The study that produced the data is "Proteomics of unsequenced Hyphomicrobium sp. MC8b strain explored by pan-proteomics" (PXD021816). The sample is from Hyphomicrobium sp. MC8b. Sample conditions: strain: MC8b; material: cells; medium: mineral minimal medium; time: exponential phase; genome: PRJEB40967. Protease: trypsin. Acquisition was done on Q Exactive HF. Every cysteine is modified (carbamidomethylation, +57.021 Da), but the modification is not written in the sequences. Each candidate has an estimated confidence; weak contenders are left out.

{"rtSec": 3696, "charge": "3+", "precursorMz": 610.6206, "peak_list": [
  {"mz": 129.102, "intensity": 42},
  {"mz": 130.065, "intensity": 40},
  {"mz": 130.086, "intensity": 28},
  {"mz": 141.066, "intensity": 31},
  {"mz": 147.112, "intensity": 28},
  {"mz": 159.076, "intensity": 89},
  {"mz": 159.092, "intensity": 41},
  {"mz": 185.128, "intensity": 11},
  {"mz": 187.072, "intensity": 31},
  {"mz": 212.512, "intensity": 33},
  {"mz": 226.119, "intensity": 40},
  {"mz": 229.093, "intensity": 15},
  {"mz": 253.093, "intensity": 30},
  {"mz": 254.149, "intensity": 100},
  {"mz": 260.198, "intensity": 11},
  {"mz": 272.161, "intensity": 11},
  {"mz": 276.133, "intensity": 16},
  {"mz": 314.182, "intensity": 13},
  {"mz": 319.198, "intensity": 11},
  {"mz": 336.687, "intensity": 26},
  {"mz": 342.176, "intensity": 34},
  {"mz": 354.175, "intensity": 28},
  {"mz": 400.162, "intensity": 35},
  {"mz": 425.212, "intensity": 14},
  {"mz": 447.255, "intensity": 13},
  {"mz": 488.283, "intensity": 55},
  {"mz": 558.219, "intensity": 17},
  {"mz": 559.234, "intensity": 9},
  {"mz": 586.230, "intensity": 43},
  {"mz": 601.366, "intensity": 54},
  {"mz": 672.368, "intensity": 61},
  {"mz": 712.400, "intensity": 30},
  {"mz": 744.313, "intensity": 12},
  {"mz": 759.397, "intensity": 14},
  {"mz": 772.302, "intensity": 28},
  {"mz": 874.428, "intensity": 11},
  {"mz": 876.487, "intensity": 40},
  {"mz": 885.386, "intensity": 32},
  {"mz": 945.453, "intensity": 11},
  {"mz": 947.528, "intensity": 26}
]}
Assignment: DAFDHWLADSPQQATK [0.99]
Mods: none
Formula: C81H116N22O27
Theoretical neutral mass: 1828.8380 Da
Precursor mass error: +1.1 ppm
Share of listed intensity explained: 49%
Cleavages seen: 10 of 15
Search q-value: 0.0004
Residues whose order the peaks leave open: D1-A2, F3-H5, P11-Q12, A14-T15
Peaks accounted for: 147.112 [y1]; 319.198 [y3]; 447.255 [y4]; 672.368 [y6]; 336.687 [y6^2]; 759.397 [y7]; 874.428 [y8]; 945.453 [y9]; 187.072 [b2]; 586.230 [b5]; 772.302 [b6]; 885.386 [b7]; 129.102 [y1-H2O]; 130.086 [y1-NH3]; 159.076 [a2]; 744.313 [a6]; 354.175 [internal-PQQ]; 400.162 [internal-FDH]; 425.212 [internal-PQQA]; 159.092 [immonium W]